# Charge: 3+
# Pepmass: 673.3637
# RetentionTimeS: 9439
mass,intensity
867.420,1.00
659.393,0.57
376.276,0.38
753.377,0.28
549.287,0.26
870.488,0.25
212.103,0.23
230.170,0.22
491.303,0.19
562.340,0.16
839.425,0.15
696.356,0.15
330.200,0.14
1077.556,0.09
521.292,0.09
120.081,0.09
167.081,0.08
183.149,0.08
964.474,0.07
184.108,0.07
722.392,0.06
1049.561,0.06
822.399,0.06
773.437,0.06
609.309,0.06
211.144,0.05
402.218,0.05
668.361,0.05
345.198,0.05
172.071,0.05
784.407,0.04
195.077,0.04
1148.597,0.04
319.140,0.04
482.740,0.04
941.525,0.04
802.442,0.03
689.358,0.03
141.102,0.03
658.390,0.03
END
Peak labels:
867.420 b6
659.393 y4
376.276 y1
753.377 b5
549.287 b3
870.488 y6
212.103 int(NP)
230.170 cleaved tag
491.303 y2
562.340 y3
839.425 a6
696.356 b4
330.200 y4++
1077.556 b8
521.292 a3
120.081 Imm-F
183.149 int(PL-CO)
964.474 b7
184.108 int(NP-CO)
1049.561 a8
773.437 y5
211.144 int(PL)
402.218 b2
668.361 a4
345.198 b1
172.071 int(GN)
1148.597 b9
319.140 int(FGN)
941.525 y7
Sequences that fit: {"[TMT6plex]-DGFFGNPLAPNPADK[TMT6plex]": 0.99}
Formula: C87[13C]8H142N20[15N]2O26
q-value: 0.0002
Protein match: Laminin subunit gamma-1 (LAMC1, P11047)
Residues: 866-880
Species: Homo sapiens

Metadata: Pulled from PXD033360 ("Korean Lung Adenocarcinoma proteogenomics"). This sample is of Homo sapiens origin. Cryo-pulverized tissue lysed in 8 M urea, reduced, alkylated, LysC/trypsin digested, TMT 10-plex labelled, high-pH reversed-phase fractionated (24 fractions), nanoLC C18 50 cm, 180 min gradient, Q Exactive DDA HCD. Sample details: material: lung tissue; clinical group: never-smoker lung adenocarcinoma without EGFR or ALK alteration; extract: tryptic peptides, high-pH reversed-phase fraction, global proteome; fraction: 3. The sample was digested using trypsin. Fragment spectra were generated by HCD and measured on Q Exactive.